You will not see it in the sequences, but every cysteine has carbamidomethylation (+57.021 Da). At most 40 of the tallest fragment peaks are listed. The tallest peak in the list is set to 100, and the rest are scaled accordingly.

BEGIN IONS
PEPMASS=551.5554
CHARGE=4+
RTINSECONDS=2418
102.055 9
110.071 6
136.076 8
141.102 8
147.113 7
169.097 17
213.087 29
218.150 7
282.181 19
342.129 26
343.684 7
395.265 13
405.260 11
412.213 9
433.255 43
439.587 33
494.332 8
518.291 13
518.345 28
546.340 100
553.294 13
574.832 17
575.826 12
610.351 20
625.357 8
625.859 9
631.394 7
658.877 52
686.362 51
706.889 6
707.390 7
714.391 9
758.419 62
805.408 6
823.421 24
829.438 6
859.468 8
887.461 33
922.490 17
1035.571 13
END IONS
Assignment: RYILPDEPAIIVHPNWAAK (prob. 0.99)
PTMs: none
Calculated monoisotopic mass: 2202.1950 Da
Mass error: -1.1 ppm
Backbone bonds with an ion: 12 of 18
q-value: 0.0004
Organism: Homo sapiens
Neutral mass: 2202.192 Da
Order not shown by the fragments: R1-I3, P5-D6, P14-A17
Assigned peaks: 147.113 y1; 218.150 y2; 686.362 y6; 343.684 y6++; 823.421 y7; 412.213 y7++; 922.490 y8; 1035.571 y9; 518.291 y9++; 574.832 y10++; 610.351 y11++; 658.877 y12++; 439.587 y12+++; 829.438 y15++; 553.294 y15+++; 433.255 b3; 546.340 b4; 758.419 b6; 887.461 b7; 714.391 y13-H2O++; 405.260 a3; 518.345 a4; 859.468 a7; 141.102 internal PA-CO; 169.097 internal PA; 213.087 internal PD; 282.181 internal PAI; 342.129 internal PDE; 395.265 internal PAII; 494.332 internal PAIIV; 631.394 internal PAIIVH; 102.055 imm(E); 110.071 imm(H); 136.076 imm(Y)

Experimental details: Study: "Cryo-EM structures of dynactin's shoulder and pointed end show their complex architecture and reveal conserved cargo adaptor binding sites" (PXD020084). Derived from Homo sapiens. Sample details: run type: fraction series; material: purified dynactin complex from brain; treatment: BS3 crosslinking; dose: 1.5 mM BS3; time: 2 hours crosslinking at 4 °C; extract: peptide size exclusion crosslink enrichment; fraction: SEC fraction 10. enzyme=trypsin. The spectra were recorded on Orbitrap Fusion Lumos.